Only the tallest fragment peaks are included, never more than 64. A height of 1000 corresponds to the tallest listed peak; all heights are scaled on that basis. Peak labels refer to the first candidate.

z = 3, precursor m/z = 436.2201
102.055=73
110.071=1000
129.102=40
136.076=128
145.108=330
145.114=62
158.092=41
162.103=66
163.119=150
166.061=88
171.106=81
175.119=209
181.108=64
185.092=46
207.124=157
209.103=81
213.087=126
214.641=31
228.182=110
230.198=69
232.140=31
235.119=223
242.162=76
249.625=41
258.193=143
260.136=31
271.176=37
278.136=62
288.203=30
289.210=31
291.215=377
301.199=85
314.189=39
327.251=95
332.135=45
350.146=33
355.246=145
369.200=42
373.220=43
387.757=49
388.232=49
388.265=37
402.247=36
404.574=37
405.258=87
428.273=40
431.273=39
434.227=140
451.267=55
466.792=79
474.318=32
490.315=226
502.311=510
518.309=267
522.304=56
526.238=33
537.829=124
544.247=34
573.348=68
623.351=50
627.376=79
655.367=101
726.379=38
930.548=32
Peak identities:
175.119  y1 +R
288.203  y2 +I
451.267  y3 +Y
522.304  y4 +A
623.351  y5 +T
232.140  b1 +(itraq4)-S
369.200  b2 +H
249.625  b3++ +E
278.136  b4++ +G
158.092  y1-NH3
271.176  y2-NH3
102.055  E immonium
110.071  H immonium
136.076  Y immonium
145.108  whole tag
Top candidate: (itraq4)-SHEGETAYIR
Confidence in the match: 99%
Theoretical neutral mass: 1305.6435 Da
Share of listed intensity explained: 32%
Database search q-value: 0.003
Taxon: Mus musculus
Neutral mass: 1305.638 Da
Order not shown by the fragments: none

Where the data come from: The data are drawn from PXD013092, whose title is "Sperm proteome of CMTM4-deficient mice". Organism of origin: Mus musculus. Sample conditions: material: sperm; itraq mix: Cmtm4 knockout and wild type. Digested with trypsin. Measured on Q Exactive.